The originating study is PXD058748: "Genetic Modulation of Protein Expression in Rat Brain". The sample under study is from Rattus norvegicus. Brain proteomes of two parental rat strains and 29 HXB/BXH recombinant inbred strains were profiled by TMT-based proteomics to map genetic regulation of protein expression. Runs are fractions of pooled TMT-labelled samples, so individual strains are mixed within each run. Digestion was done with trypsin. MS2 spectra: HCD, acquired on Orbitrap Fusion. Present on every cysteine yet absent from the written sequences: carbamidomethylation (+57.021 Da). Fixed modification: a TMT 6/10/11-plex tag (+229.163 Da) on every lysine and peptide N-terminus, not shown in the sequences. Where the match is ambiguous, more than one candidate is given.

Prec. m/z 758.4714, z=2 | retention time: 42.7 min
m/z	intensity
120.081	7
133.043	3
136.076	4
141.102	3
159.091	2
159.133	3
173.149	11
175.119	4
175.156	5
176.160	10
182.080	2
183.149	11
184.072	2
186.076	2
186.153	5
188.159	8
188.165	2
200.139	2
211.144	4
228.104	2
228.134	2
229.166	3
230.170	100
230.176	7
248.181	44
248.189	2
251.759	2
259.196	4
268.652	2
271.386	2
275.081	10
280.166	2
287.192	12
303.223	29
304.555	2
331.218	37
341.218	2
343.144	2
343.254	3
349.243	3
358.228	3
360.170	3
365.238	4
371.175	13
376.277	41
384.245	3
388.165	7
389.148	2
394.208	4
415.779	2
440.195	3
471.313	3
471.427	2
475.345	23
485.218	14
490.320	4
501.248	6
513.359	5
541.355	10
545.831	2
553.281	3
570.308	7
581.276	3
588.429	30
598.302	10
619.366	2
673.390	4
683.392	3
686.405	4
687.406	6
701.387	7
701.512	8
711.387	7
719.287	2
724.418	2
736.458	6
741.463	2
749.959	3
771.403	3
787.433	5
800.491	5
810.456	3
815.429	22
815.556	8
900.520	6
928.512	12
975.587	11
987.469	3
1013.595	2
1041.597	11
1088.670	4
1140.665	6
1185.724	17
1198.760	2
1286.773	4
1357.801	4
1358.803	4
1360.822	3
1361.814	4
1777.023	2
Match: TPLCNILVK - 0.99
Modified residues: only the fixed ones
Molecular formula: C63[13C]8H124N14[15N]2O17S
Bond coverage: 8 of 8
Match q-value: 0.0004
Measured neutral mass: 1514.928 Da
Residues whose order the peaks leave open: none
Ion assignments: 133.043: Imm-C(cam); 230.170: tag ion; 303.223: a1; 331.218: b1; 341.218: int(NIL); 371.175: int(PLC); 376.277: y1; 388.165: int(LCN); 475.345: y2; 485.218: int(PLCN); 501.248: int(LCNI); 513.359: a3; 541.355: b3; 588.429: y3; 598.302: int(PLCNI); 673.390: a4; 701.387: b4; 701.512: y4; 711.387: int(PLCNIL); 749.959: precursor-NH3++; 787.433: a5; 815.429: b5; 815.556: y5; 900.520: a6; 928.512: b6; 975.587: y6; 1041.597: b7; 1088.670: y7; 1140.665: b8; 1185.724: y8